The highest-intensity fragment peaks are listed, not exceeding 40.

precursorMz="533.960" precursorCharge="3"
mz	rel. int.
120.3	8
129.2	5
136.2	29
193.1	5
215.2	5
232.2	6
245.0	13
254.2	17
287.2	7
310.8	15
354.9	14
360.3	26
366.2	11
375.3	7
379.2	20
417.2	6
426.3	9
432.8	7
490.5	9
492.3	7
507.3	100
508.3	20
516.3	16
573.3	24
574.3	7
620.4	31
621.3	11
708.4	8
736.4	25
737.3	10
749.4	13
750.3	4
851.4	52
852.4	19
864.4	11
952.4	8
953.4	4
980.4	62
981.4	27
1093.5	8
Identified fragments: y3 (360.3), y4 (507.3), y4^2 (254.2), y5 (620.4), y5^2 (310.8), y6 (749.4), y6^2 (375.3), y7 (864.4), y7^2 (432.8), b3 (417.2), b4 (516.3), b5 (573.3), b6 (736.4), b7 (851.4), b7^2 (426.3), b8 (980.4), b9 (1093.5), y1-H2O (129.2), y6-H2O^2 (366.2), imm Y (136.2), y4 iso1 (508.3), b5 iso1 (574.3), y5 iso1 (621.3), b6 iso1 (737.3), y6 iso1 (750.3), b7 iso1 (852.4), b8 iso1 (981.4)
Peptide candidates:
#1 FRIVGYDEIFGRK (prob. 0.99)
Mods: none
Calculated monoisotopic mass: 1598.8569 Da
Intensity explained: 83%
Measured neutral mass: 1598.858 Da
Residues the ladder does not order: F1-I3, G11-K13

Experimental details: Digestion of the proteins employed trypsin. Peptides were fragmented with HCD and the spectra were recorded on Orbitrap Fusion. Fragments were measured at unit resolution, so match them within 0.5 m/z.